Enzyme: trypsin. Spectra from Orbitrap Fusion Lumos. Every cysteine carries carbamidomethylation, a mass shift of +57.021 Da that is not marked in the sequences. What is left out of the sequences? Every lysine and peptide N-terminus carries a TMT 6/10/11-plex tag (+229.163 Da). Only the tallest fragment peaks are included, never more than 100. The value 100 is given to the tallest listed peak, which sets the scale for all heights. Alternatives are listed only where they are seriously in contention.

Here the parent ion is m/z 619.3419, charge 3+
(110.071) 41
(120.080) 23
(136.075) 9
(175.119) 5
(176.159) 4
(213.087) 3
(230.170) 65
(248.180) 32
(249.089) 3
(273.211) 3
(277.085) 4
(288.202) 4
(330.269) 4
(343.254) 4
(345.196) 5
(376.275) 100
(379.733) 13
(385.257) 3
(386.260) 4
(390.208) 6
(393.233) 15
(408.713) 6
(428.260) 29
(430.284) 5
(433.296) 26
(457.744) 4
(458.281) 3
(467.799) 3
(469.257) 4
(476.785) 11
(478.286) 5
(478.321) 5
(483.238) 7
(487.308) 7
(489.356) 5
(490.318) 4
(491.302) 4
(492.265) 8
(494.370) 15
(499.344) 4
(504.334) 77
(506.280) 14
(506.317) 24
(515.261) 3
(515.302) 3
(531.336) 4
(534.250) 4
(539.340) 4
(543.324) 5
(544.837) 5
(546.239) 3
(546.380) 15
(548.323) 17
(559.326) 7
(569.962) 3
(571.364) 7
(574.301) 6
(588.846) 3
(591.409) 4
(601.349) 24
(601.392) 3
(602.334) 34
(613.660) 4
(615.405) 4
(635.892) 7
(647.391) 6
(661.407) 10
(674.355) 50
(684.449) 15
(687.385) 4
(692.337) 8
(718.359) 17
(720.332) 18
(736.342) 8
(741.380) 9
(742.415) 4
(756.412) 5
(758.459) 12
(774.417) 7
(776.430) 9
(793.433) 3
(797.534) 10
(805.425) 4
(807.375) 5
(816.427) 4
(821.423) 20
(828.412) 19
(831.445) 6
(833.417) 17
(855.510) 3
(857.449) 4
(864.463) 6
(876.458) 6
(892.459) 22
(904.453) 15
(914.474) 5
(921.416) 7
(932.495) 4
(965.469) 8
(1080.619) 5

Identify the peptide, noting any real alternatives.
SCGWLAPPPN[Deamidated]GLK [high]

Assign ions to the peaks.
cleaved tag 230.170, y1 376.275, y5++ 379.733, y6++ 428.260, y7++ 476.785, y2 489.356, b3 534.250, y3 546.380, precursor-NH3+++ 613.660, y4 661.407, a4 692.337, b4 720.332, y5 758.459, a5 805.425, b5 833.417, y6 855.510, a6 876.458, b6 904.453

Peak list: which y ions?
y1, y2, y3, y4, y5, y6 and y7.

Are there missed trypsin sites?
Count: 0.

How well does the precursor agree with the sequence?
Error in ppm: -1.6 (calculated m/z 619.3429).